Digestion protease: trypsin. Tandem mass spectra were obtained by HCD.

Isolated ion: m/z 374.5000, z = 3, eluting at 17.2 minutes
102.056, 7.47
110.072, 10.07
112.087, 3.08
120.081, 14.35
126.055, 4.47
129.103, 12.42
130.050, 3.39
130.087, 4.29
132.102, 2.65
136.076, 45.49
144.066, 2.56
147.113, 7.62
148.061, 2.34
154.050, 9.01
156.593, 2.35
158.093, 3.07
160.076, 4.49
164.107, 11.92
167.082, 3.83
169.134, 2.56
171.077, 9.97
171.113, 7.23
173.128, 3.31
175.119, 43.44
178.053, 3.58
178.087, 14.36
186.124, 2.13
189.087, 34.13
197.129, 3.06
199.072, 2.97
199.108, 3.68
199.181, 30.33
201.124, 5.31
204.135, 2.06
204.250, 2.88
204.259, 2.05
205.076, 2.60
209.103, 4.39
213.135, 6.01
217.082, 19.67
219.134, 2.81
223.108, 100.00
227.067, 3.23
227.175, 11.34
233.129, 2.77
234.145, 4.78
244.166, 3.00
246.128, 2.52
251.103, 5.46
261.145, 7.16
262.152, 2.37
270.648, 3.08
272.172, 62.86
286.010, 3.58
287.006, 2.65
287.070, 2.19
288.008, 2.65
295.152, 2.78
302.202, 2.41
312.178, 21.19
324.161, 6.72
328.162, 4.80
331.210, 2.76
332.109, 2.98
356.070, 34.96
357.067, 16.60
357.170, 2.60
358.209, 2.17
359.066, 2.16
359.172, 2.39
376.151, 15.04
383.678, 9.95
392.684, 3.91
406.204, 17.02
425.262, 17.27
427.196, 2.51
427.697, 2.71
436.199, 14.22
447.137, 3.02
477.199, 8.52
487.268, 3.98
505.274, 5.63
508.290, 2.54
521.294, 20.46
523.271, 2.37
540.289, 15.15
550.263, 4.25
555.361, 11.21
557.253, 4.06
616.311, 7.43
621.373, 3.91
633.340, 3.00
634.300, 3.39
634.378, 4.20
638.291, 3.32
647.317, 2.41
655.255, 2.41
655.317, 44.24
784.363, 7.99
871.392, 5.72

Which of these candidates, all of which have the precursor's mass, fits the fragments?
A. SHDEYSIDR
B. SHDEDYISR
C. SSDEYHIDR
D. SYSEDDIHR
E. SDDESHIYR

The answer is D, SYSEDDIHR. Matched b and y ions by option: 1 for A, 2 for B, 3 for C, 14 for D and 2 for E.

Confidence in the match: confident
Annotated peaks: 102.056 -> E immonium; 110.072 -> H immonium; 112.087 -> R-NH3 immonium; 136.076 -> Y immonium; 156.593 -> y2^2; 158.093 -> y1-NH3; 175.119 -> y1; 213.135 -> y3^2; 223.108 -> a2; 251.103 -> b2; 270.648 -> y4^2; 295.152 -> y2-NH3; 312.178 -> y2; 328.162 -> y5^2; 332.109 -> SED internal; 383.678 -> y6-H2O^2; 392.684 -> y6^2; 425.262 -> y3; 427.196 -> y7-H2O^2; 427.697 -> y7-H2O^2 isotope; 436.199 -> y7^2; 447.137 -> SEDD internal; 540.289 -> y4; 638.291 -> y5-NH3; 655.317 -> y5; 784.363 -> y6; 871.392 -> y7